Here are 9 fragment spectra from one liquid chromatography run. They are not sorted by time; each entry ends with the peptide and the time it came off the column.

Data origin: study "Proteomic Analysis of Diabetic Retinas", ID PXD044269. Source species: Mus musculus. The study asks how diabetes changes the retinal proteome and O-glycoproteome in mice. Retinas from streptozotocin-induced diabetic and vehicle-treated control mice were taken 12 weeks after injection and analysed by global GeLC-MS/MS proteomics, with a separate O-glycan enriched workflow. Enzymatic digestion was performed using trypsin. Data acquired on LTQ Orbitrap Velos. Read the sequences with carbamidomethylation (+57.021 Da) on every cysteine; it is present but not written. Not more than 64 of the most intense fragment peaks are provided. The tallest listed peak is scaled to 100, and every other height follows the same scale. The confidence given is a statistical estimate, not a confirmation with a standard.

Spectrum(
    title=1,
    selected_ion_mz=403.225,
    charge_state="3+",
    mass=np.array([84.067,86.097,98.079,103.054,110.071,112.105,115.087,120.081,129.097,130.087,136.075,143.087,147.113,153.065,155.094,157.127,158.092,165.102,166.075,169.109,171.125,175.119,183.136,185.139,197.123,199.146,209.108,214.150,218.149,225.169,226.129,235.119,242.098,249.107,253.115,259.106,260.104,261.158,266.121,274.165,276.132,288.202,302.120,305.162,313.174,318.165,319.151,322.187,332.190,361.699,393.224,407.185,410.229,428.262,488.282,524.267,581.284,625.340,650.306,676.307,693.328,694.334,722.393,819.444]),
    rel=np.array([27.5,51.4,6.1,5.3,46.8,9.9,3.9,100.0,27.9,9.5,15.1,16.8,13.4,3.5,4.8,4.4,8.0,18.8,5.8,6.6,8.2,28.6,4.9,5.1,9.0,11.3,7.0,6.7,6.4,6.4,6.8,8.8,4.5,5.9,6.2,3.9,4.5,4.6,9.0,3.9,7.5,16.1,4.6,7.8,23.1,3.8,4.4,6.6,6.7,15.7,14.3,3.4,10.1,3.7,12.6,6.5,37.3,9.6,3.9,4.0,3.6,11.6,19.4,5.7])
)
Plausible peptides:
1) FQIPPHAELR, probability 99%
Marked peaks: 175.119 is y(1), 288.202 is y(2), 488.282 is y(4), 625.340 is y(5), 313.174 is y(5) 2+, 722.393 is y(6), 361.699 is y(6) 2+, 819.444 is y(7), 410.229 is y(7) 2+, 276.132 is b(2), 158.092 is y(1)-NH3, 259.106 is b(2)-NH3, 235.119 is internal-PH, 86.097 is imm(L/I), 110.071 is imm(H), 120.081 is imm(F)
Eluted at 25.4 min

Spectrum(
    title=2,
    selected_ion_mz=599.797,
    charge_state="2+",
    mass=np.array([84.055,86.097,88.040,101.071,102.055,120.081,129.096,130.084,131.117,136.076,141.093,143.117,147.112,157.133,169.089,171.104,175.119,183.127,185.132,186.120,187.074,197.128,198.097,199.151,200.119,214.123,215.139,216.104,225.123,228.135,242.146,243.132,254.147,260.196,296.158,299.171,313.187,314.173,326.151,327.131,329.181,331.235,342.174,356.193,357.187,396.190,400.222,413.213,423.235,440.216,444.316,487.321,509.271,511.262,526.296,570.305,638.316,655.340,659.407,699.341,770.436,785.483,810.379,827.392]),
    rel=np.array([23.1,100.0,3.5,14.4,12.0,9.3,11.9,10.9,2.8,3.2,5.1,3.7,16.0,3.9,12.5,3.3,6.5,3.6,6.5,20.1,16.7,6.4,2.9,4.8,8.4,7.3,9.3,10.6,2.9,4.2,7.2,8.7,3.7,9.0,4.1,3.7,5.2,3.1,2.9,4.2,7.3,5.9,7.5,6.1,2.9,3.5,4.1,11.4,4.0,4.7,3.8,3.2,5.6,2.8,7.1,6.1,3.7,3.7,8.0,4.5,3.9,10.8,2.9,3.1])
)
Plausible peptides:
1) [Gln->pyro-Glu]-QFIQEFTFR, probability 99%
Marked peaks: 175.119 is y(1), 423.235 is y(3), 570.305 is y(4), 699.341 is y(5), 810.379 is y(6)-NH3, 396.190 is internal-FTF, 86.097 is imm(L/I), 101.071 is imm(Q), 102.055 is imm(E), 120.081 is imm(F)
Eluted at 33.8 min

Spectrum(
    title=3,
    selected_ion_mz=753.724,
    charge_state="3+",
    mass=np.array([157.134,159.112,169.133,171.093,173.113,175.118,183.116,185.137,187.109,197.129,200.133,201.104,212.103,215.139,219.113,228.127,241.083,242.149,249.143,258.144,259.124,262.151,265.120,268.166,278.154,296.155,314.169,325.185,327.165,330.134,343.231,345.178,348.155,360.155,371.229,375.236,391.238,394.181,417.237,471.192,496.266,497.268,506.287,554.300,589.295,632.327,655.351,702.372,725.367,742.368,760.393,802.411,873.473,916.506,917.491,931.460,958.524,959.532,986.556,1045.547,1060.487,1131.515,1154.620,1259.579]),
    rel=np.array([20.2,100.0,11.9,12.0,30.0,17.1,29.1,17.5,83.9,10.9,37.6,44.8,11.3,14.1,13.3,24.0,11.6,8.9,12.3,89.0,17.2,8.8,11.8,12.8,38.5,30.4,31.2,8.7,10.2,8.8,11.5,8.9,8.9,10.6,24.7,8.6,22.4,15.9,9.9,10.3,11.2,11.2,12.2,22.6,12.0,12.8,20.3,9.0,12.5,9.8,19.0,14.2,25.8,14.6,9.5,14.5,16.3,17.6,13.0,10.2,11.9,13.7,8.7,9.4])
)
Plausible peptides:
1) SVAILTSGVTAGAAEEFTYIMK, probability 99%
Marked peaks: 278.154 is y(2), 391.238 is y(3), 554.300 is y(4), 655.351 is y(5), 802.411 is y(6), 931.460 is y(7), 1060.487 is y(8), 1259.579 is y(11), 187.109 is b(2), 258.144 is b(3), 371.229 is b(4), 159.112 is a(2), 343.231 is a(4), 345.178 is internal-TSGV
Eluted at 35.5 min

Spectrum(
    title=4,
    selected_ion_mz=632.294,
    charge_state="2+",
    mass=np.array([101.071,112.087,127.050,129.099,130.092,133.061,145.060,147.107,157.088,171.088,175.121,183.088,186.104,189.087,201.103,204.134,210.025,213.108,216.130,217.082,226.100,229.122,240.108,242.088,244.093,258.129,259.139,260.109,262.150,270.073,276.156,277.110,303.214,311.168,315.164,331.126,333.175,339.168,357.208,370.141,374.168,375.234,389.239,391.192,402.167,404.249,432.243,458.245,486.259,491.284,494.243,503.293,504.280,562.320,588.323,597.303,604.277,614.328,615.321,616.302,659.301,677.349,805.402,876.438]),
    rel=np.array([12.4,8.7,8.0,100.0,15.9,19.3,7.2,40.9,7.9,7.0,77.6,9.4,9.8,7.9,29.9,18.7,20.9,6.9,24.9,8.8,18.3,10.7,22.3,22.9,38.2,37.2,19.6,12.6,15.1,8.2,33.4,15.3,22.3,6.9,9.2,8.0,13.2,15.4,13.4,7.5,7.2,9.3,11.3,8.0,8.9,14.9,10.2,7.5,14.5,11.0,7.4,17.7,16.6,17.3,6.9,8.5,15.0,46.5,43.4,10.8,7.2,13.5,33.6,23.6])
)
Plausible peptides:
1) GSDQAGADASKEK, probability 99%
Marked peaks: 276.156 is y(2), 404.249 is y(3), 491.284 is y(4), 562.320 is y(5), 677.349 is y(6), 805.402 is y(8), 876.438 is y(9), 145.060 is b(2), 494.243 is y(10)-NH3 2+, 127.050 is b(2)-H2O, 370.141 is b(4)-H2O, 101.071 is imm(Q)
Eluted at 11.2 min

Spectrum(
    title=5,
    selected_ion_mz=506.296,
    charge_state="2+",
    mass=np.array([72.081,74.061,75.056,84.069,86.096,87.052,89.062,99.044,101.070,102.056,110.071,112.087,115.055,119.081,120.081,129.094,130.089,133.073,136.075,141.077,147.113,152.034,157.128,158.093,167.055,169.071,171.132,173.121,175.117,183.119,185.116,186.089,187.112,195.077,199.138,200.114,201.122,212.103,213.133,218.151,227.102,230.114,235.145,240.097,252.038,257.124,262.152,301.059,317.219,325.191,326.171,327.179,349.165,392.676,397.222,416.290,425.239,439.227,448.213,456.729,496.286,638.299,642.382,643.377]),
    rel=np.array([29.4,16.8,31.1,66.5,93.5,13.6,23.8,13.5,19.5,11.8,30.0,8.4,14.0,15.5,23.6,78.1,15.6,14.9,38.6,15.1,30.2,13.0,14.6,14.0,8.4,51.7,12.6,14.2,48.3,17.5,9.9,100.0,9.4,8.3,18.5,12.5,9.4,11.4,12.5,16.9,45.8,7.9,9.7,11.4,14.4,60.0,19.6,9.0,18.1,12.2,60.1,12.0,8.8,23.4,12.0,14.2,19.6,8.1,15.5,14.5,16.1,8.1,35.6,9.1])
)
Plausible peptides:
1) GQALPEVVAK, probability 99%
Marked peaks: 147.113 is y(1), 218.151 is y(2), 317.219 is y(3), 416.290 is y(4), 642.382 is y(6), 186.089 is b(2), 257.124 is b(3), 201.122 is y(2)-NH3, 240.097 is b(3)-NH3, 158.093 is a(2), 326.171 is internal-PEV, 425.239 is internal-PEVV, 72.081 is imm(V), 86.096 is imm(L/I), 101.070 is imm(Q), 102.056 is imm(E)
Eluted at 18.0 min

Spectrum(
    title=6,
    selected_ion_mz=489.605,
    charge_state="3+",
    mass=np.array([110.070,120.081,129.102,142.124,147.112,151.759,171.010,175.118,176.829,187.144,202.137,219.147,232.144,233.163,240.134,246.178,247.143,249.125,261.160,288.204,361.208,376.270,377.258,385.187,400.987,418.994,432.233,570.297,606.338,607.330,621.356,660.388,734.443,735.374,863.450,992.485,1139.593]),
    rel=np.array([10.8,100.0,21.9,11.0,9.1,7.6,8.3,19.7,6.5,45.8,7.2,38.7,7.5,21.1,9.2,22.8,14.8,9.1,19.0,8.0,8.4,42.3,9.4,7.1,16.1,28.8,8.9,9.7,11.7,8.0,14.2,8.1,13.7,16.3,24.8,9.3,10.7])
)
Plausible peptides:
1) ITIFEKENFIGR, probability 99%
Marked peaks: 175.118 is y(1), 232.144 is y(2), 606.338 is y(5), 735.374 is y(6), 432.233 is y(7) 2+, 1139.593 is y(9), 570.297 is y(9) 2+, 187.144 is a(2), 120.081 is imm(F)
Eluted at 40.6 min

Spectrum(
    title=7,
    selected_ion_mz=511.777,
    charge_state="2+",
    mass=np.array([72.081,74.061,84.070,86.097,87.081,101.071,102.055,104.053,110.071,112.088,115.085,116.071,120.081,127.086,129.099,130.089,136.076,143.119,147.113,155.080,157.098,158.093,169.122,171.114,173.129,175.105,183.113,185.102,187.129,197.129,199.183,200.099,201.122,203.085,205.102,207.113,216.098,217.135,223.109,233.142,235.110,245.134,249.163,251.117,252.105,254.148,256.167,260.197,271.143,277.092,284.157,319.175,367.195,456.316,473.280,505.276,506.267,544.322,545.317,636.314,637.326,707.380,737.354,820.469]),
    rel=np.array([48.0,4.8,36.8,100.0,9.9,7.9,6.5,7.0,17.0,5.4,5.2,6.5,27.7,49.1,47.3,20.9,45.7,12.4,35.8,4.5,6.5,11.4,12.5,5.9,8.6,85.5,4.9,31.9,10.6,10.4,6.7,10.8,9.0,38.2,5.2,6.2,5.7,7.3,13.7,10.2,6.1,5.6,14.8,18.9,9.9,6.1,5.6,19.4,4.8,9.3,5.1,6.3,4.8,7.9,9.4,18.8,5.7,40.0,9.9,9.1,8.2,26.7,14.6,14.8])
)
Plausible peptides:
1) AMLYAQAVR, probability 99%
Marked peaks: 473.280 is y(4), 544.322 is y(5), 707.380 is y(6), 820.469 is y(7), 203.085 is b(2), 158.093 is y(1)-NH3, 72.081 is imm(V), 86.097 is imm(L/I), 101.071 is imm(Q), 104.053 is imm(M), 112.088 is imm(R-NH3), 136.076 is imm(Y)
Eluted at 20.7 min

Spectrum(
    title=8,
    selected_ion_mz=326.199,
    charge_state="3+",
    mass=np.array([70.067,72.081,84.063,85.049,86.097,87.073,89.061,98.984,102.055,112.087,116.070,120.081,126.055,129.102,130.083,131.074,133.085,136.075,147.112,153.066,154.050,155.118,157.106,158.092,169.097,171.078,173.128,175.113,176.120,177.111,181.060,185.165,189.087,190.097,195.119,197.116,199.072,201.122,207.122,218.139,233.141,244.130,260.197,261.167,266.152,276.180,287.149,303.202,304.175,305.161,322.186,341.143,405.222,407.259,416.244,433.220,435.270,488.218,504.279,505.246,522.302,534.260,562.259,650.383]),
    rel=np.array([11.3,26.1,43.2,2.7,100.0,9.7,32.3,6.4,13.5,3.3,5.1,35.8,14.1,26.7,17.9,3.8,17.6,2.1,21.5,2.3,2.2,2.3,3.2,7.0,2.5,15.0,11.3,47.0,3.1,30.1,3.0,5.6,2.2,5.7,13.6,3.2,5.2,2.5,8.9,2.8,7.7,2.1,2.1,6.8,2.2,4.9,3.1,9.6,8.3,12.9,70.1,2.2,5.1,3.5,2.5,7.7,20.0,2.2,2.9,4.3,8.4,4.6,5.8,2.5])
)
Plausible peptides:
1) LVNDKFIK, probability 90%
Marked peaks: 147.112 is y(1), 260.197 is y(2), 407.259 is y(3), 650.383 is y(5), 129.102 is y(1)-H2O, 185.165 is a(2), 504.279 is internal-DKFI, 72.081 is imm(V), 86.097 is imm(L/I), 120.081 is imm(F)
Eluted at 17.0 min

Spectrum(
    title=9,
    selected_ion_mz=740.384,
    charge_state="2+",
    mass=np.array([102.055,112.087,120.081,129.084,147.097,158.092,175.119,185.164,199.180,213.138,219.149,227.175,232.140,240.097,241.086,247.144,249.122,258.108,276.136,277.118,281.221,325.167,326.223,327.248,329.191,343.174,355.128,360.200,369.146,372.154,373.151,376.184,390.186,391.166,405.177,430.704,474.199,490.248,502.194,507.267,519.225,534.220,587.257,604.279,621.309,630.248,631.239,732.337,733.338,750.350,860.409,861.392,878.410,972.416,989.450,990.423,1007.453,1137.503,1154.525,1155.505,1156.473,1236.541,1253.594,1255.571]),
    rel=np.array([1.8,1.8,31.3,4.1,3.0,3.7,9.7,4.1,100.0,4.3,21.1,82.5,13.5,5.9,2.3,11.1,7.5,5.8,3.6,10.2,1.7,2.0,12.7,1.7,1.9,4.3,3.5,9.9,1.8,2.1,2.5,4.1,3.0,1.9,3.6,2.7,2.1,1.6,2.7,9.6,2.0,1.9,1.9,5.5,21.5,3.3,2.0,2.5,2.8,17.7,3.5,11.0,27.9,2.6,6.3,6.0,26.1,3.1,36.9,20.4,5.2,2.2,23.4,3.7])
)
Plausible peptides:
1) LIVFEQENFQGR, probability 99%
Marked peaks: 175.119 is y(1), 232.140 is y(2), 360.200 is y(3), 507.267 is y(4), 621.309 is y(5), 750.350 is y(6), 878.410 is y(7), 1007.453 is y(8), 1154.525 is y(9), 1253.594 is y(10), 227.175 is b(2), 158.092 is y(1)-NH3, 343.174 is y(3)-NH3, 604.279 is y(5)-NH3, 732.337 is y(6)-H2O, 861.392 is y(7)-NH3, 430.704 is y(7)-H2O 2+, 989.450 is y(8)-H2O, 990.423 is y(8)-NH3, 1137.503 is y(9)-NH3, 199.180 is a(2), 219.149 is internal-VF-CO, 240.097 is internal-EQ-H2O, 247.144 is internal-VF, 249.122 is internal-FE-CO, 258.108 is internal-EQ, 276.136 is internal-FQ, 277.118 is internal-FE, 376.184 is internal-VFE, 405.177 is internal-FEQ, 534.220 is internal-FEQE, 102.055 is imm(E), 112.087 is imm(R-NH3), 120.081 is imm(F)
Eluted at 28.2 min